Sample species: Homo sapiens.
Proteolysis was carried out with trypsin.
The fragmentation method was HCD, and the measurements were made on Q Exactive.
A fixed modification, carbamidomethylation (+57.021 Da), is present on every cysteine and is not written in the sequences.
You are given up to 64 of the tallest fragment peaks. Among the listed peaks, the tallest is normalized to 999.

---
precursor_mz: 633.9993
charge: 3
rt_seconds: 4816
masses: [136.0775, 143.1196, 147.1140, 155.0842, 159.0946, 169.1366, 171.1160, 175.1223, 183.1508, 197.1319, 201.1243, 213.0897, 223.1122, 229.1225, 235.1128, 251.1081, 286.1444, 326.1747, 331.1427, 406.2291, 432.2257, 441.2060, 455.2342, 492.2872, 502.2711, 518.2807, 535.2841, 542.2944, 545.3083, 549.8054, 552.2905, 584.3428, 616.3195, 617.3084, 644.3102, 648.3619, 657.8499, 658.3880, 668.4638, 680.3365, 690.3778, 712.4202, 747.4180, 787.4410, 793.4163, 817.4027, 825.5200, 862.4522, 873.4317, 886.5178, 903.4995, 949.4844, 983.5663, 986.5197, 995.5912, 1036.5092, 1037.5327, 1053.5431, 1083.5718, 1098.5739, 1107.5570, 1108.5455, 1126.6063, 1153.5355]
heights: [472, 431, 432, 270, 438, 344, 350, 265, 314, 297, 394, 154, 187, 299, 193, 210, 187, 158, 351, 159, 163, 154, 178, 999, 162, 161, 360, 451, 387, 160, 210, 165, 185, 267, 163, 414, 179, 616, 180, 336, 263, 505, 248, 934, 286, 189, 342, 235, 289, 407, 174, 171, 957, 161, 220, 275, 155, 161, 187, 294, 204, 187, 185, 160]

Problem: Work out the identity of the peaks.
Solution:
ion	m/z
y1 +K	147.1140
y4 +TAS	406.2291
y6 +LE	648.3619
y7 +V	747.4180
y8 +D	862.4522
y9 +S	949.4844
y10 +S	1036.5092
y11 +A	1107.5570
y17^2	873.4317
b2 +GP	155.0842
b7	680.3365
b8 +I	793.4163
b12	1153.5355

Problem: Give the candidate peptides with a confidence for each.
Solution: GPPIEDAIASSDVLETASK
Estimated confidence: 99%

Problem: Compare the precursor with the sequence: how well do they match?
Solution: m/z (calc) = 633.9897; error = +15.1 ppm.

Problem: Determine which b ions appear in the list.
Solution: b2, b7, b8 and b12.

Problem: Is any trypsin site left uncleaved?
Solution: The peptide contains none.

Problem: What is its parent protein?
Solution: HBS1-like protein (HBS1L, Q9Y450), residues 196 to 214.